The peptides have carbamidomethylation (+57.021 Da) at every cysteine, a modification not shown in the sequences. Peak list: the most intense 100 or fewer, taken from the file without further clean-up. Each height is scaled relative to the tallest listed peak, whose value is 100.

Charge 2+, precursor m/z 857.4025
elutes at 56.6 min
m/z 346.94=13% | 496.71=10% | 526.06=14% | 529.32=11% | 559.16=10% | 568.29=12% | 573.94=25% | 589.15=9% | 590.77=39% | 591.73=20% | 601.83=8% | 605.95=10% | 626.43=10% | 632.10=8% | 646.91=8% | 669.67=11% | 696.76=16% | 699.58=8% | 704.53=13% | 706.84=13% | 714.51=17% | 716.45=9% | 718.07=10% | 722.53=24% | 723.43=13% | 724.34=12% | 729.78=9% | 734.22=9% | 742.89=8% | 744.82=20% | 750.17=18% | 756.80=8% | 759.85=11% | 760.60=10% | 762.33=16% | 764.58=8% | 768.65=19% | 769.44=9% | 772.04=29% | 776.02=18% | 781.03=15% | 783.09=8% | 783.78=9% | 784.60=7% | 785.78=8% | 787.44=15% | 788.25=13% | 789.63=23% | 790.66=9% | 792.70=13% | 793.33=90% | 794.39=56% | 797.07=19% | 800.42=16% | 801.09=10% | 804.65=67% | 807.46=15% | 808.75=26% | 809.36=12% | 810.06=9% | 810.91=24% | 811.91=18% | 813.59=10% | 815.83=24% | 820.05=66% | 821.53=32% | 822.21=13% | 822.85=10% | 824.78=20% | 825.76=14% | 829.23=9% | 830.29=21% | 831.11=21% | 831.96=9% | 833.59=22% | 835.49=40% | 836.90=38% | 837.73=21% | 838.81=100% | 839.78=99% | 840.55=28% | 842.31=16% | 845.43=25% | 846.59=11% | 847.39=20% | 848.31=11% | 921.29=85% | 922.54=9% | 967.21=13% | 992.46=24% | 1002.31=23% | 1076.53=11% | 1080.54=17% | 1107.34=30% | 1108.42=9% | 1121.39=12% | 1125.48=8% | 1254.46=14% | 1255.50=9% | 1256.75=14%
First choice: DACLFDAGAPAVQHNK (confidence 99%)
Modified residues: only the fixed ones | Molecular formula: C73H112N22O24S | Calculated mass: 1712.7941 Da | Mass error: -2.1 ppm | Intensity explained: 15% | Bond coverage: 5 of 15 | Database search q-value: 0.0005 | Protein match: Peptidase S1 domain-containing protein (PIBRA_LOCUS1450, A0A9P0X1R6) | Position in protein: 229-244 | Residues the ladder does not order: D1-C3, A7-V12, Q13-K16
Peaks accounted for:
m/z 346.94: b3
m/z 526.06: y4
m/z 589.15: b5-H2O
m/z 793.33: y7 or b7
m/z 921.29: y9 or b9
m/z 992.46: y10
m/z 1107.34: y11
m/z 1108.42: y11 13C
m/z 1254.46: y12
m/z 1255.50: y12 13C

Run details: Taxon: Pieris rapae rapae. Sample details: health: wild-caught adult male. Digestion protease: trypsin. Mass spectrometer: Orbitrap Fusion Lumos. Fragmentation method: CID. Fragment m/z values are accurate only to about 0.5.